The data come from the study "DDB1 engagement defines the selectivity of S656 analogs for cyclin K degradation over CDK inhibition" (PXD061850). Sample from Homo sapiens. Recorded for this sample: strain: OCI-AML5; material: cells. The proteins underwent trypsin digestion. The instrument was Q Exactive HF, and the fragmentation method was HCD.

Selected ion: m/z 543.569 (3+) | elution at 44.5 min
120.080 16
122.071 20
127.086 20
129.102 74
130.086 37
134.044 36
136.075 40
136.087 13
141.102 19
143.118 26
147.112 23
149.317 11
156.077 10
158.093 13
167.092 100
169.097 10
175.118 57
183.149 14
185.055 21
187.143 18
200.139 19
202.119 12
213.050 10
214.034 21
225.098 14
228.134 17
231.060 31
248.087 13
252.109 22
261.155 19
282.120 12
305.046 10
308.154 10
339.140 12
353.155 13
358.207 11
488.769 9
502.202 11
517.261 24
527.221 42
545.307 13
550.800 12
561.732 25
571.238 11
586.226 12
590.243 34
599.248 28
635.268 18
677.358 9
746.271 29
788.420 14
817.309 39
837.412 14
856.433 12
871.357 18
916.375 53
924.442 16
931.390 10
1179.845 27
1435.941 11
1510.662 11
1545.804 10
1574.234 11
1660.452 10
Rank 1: [+57.0215]-HGSYEDAVHSGALND
Est. probability: 50%
Close rivals: H[+57.0215]GSYEDAVHSGALND (confidence 25%); other (confidence 25%)
These differ only in where the modification sits.
Precursor neutral mass: 1627.685 Da
Ions assigned under the best match: {"y1+": 134.044, "y2+": 248.087, "b2+": 252.109, "b3+": 339.140, "b4+": 502.202, "b6+": 746.271, "b7+": 817.309, "b8+": 916.375, "b9++": 527.221, "b11++": 599.248, "y2-NH3+": 231.060, "b10-H2O++": 561.732, "b11-H2O++": 590.243, "a1+": 167.092, "int HSG": 282.120, "int HSGA": 353.155, "Y immonium": 136.075}